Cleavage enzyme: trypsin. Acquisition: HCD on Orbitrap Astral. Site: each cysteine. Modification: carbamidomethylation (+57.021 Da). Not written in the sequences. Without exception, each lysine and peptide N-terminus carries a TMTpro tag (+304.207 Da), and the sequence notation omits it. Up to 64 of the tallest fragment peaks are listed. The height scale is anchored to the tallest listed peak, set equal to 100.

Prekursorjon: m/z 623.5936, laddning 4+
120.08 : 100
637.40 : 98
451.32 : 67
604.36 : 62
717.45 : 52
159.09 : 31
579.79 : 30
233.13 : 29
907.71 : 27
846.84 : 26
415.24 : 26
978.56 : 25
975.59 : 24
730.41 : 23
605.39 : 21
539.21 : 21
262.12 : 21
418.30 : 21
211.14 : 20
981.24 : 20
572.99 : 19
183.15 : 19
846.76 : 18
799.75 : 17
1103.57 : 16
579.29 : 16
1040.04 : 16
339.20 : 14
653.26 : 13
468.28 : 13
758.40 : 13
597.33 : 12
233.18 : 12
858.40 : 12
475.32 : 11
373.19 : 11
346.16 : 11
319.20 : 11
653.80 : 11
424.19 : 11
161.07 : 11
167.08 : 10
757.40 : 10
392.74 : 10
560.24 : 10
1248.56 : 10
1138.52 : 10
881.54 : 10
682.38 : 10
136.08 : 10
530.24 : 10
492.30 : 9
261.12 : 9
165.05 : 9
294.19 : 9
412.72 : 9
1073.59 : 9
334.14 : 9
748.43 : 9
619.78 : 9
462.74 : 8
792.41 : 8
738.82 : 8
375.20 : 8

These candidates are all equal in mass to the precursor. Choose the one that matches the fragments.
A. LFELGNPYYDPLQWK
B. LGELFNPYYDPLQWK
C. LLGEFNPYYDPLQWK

B
Matched b and y ions: 7 for A, 10 for B and 8 for C.

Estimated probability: 99%
Peak labels: 120.08: imm. F, 136.08: imm. Y, 159.09: imm. W, 183.15: int PL-CO, 211.14: int PL, 233.13: int PY-CO, 261.12: int PY, 262.12: int FN, 319.20: y2++, 339.20: int PLQ, 375.20: int LFN, 418.30: b1, 424.19: int PYY, 451.32: y1, 475.32: b2, 539.21: int PYYD, 604.36: b3, 637.40: y2, 717.45: b4, 748.43: y3-NH3, 757.40: y9++, 975.59: y5, 978.56: b6, 1073.59: y6-NH3